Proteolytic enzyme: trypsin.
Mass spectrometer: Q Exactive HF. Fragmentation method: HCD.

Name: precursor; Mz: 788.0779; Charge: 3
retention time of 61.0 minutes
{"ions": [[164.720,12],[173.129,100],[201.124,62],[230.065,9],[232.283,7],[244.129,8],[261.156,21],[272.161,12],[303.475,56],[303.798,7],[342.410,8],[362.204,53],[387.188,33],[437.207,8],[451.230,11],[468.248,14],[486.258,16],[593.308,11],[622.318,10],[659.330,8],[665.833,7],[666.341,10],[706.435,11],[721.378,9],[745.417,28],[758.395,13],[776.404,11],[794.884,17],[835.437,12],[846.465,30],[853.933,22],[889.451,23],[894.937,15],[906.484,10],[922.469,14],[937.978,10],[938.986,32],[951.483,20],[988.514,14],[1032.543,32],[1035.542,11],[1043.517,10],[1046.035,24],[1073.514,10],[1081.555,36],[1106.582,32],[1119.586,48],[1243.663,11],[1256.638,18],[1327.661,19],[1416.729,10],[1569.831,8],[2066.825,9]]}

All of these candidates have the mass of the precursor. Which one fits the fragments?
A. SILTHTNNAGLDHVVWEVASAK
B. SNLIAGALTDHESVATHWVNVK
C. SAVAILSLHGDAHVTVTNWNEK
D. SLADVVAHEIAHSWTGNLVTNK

Candidate D.

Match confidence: confident, 99%
Peak annotations: 173.129: a2, 201.124: b2, 362.204: y3, 1119.586: y10, 1081.555: y20(2+), 387.188: b4, 938.986: y17(2+), 1106.582: b11, 1032.543: y9, 846.465: y8, 745.417: y7, 1046.035: y19(2+), 889.451: y16(2+), 853.933: y15(2+), 261.156: y2, 951.483: b18(2+), 1327.661: y12, 1256.638: y11, 486.258: b5, 894.937: b17(2+), 988.514: y18(2+), 922.469: b9, 468.248: b5-18, 272.161: b3, 451.230: int AHEI, 1243.663: b12, 776.404: y14-18(2+), 1035.542: b10, 622.318: b12(2+), 666.341: b13(2+) M+1, 1569.831: y14, 244.129: y2-17, 665.833: b13(2+)